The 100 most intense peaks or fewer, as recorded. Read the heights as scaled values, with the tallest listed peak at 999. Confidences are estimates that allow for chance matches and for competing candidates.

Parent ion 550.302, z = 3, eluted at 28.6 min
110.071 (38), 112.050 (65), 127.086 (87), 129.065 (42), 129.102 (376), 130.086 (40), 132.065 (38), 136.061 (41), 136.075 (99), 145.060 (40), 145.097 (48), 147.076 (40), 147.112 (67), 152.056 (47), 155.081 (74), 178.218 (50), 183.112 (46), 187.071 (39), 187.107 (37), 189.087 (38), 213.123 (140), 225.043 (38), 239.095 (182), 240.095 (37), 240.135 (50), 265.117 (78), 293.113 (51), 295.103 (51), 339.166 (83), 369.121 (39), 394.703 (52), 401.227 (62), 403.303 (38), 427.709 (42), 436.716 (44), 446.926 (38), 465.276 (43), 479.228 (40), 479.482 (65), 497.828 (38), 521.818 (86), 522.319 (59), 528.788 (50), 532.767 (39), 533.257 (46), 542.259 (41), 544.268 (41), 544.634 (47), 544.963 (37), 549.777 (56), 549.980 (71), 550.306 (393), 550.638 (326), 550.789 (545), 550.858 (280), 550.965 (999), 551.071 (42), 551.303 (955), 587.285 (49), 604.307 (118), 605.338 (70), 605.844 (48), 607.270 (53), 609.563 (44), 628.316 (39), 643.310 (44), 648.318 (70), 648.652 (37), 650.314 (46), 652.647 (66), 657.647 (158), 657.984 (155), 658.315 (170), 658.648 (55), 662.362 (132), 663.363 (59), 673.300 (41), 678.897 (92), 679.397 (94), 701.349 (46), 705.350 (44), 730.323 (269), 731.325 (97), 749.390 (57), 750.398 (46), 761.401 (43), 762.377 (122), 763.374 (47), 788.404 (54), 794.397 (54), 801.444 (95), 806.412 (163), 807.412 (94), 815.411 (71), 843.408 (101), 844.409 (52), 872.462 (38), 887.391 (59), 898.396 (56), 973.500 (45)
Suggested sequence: YEKADIKGPEDKKK (very high, 99%)
Molecular formula: C73H121N19O24
Share of listed intensity explained: 14%
Protein match: ATP synthase F(1) complex subunit gamma, mitochondrial (ATP5F1C, P36542)
Protein positions: 77-90
Organism: Homo sapiens
Observed mass: 1647.884 Da
Fragment ions: 129.102 [y1-H2O] | 130.086 [y1-NH3] | 136.075 [Y immonium] | 147.112 [y1] | 265.117 [a2] | 293.113 [b2] | 401.227 [y7++] | 403.303 [y3] | 465.276 [y8++] | 521.818 [y9++] | 522.319 [y9++ 13C] | 544.634 [precursor-NH3+++] | 544.963 [precursor-NH3+++ 13C] | 607.270 [b5] | 678.897 [y12++] | 679.397 [y12++ 13C] | 801.444 [y7]

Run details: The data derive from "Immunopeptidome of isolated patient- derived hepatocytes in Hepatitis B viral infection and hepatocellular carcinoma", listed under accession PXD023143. Organism of origin: Homo sapiens. Conditions of this sample: extract: HLA-I bound peptides (immunoprecipitation). These peptides were analyzed without prior protease digestion. Mass spectrometer Orbitrap Fusion Lumos, fragmentation HCD.